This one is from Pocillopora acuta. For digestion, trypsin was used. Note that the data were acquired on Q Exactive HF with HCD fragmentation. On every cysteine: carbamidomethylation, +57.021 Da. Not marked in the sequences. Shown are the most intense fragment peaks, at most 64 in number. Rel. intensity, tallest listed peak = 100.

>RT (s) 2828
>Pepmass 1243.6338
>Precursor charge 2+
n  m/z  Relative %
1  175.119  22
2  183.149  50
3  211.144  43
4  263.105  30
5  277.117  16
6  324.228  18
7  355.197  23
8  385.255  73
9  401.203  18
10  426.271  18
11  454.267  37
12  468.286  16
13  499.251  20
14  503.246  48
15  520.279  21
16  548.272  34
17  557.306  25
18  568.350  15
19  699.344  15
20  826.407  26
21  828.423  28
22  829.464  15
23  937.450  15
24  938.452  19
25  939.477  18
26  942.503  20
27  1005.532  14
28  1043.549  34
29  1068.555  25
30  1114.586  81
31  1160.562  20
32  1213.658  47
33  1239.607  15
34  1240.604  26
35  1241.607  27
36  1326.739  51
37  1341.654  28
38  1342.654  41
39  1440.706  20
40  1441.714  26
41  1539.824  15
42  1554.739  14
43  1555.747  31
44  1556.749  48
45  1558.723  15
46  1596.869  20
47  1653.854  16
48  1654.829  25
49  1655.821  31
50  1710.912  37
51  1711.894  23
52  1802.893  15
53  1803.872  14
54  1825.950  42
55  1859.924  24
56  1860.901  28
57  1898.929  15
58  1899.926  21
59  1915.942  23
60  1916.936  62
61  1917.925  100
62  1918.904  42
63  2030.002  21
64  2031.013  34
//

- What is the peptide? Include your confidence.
  - AITDFIDGGGNVLVATNSAIGDPIR 90%

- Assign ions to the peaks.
  1114.586 -> y11, 385.255 -> y3, 1326.739 -> y13, 1213.658 -> y12, 1825.950 -> y19, 1710.912 -> y18, 1043.549 -> y10, 548.272 -> b5, 557.306 -> y5, 175.119 -> y1, 520.279 -> a5, 1160.562 -> b12, 942.503 -> y9, 1596.869 -> y16, 401.203 -> b4, 426.271 -> int. NVLV

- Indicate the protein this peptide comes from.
  Dolichyl-diphosphooligosaccharide--protein glycosyltransferase 48 kDa subunit (pdam_00011888, A0A3M6V0L3, Pocillopora damicornis), residues 102 to 126 (shared; other genes: 1).

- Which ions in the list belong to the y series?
  y1, y3, y5, y9, y10, y11, y12, y13, y16, y18 and y19.

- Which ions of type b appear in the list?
  b4, b5 and b12.